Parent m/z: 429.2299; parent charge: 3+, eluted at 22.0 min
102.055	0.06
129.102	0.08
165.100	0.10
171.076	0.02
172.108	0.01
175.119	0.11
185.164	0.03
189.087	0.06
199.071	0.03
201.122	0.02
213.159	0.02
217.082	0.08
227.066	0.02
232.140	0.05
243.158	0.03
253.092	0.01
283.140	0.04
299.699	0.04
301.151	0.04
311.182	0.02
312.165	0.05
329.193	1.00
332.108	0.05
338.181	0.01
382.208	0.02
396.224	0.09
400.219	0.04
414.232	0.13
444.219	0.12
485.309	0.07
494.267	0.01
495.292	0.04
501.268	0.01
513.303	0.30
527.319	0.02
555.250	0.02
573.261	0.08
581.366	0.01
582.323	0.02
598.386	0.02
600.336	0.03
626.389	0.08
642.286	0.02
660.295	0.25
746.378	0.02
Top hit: GDKLVISEDPGR
Estimated probability: 99%
Not ruled out: -
Modifications: none
Molecular formula: C54H92N16O20
Monoisotopic mass: 1284.6674 Da
Mass error: +0.4 ppm
Explained intensity: 87%
Cleavages seen: 9 of 11
From protein: Peptidase C15, pyroglutamyl peptidase I-like protein (SMACR_05193, A0A8S8ZQV3)
Assigned peaks:
| m/z | ion |
|---|---|
| 102.06 | immonium E |
| 165.10 | y3 2+ |
| 175.12 | y1 |
| 185.16 | internal LV-CO |
| 189.09 | internal SE-CO |
| 199.07 | internal SE-H2O |
| 201.12 | internal IS |
| 213.16 | internal LV |
| 217.08 | internal SE |
| 232.14 | y2 |
| 283.14 | b3-H2O |
| 301.15 | b3 |
| 311.18 | y3-H2O |
| 312.17 | y3-NH3 |
| 329.19 | y3 |
| 332.11 | internal SED |
| 396.22 | b4-H2O |
| 414.23 | b4 |
| 444.22 | y4 |
| 485.31 | a5 |
| 495.29 | b5-H2O |
| 513.30 | b5 |
| 555.25 | y5-H2O |
| 573.26 | y5 |
| 626.39 | b6 |
| 642.29 | y6-H2O |
| 660.30 | y6 |

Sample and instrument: The origin of the sample is Sordaria macrospora. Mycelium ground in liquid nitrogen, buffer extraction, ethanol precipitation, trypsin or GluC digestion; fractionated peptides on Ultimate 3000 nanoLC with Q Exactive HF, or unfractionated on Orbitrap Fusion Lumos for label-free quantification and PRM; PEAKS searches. The peptides come from proteins digested with trypsin.